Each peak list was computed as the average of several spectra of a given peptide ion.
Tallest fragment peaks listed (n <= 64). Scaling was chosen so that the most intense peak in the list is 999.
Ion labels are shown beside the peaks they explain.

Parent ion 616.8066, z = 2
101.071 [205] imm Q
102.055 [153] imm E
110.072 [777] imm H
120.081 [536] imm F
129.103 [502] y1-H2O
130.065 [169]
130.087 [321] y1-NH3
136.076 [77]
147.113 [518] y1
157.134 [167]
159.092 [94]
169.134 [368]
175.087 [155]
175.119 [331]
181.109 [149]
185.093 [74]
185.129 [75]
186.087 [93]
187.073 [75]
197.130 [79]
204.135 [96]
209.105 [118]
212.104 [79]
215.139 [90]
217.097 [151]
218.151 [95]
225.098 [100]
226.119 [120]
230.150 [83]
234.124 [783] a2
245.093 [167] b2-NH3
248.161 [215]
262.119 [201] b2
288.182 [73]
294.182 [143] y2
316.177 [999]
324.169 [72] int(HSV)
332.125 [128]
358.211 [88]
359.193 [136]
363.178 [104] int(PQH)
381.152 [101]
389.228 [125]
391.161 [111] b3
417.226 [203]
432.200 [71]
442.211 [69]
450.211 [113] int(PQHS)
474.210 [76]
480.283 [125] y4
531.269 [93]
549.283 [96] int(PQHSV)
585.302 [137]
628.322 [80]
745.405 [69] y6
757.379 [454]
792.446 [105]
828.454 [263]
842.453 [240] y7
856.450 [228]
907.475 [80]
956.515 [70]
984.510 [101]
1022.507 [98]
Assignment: NFEPQHSVFK (confident)
Mods: none | Elemental formula: C57H81N15O16 | Calculated mass: 1231.5986 Da | Bonds covered: 6 of 9 | Protein: Type I restriction enzyme EcoKI specificity subunit (hsdS, P05719) | Position in protein: 215-224 | Order not fixed by the main ion series: N1-F2, Q5-H6, S7-V8

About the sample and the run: Species: Escherichia coli. Acquired with HCD fragmentation.